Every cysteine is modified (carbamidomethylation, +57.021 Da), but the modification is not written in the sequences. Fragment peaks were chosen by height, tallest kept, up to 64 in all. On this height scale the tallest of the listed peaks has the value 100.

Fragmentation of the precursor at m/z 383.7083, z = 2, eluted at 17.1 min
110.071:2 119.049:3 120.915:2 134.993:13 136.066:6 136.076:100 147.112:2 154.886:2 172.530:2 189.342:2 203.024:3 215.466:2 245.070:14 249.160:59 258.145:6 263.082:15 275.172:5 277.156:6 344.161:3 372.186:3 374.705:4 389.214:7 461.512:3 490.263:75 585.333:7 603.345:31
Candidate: YLTNQK [0.99]
Cleavages seen: 5 of 5 | Source protein: Chromatin modification-related protein MEAF6 (MEAF6, Q9HAF1) | Position in protein: 64-69 | Organism: Homo sapiens | Measured neutral mass: 765.402 Da | Order not shown by the fragments: none
Fragment matches:
136.076 → imm Y
147.112 → y1
249.160 → a2
258.145 → y2-NH3
275.172 → y2
277.156 → b2
372.186 → y3-NH3
374.705 → precursor-H2O(2+)
389.214 → y3
490.263 → y4
585.333 → y5-H2O
603.345 → y5

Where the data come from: The specimen is from Homo sapiens. Protein digestion was performed with trypsin. Peptide fragmentation: HCD.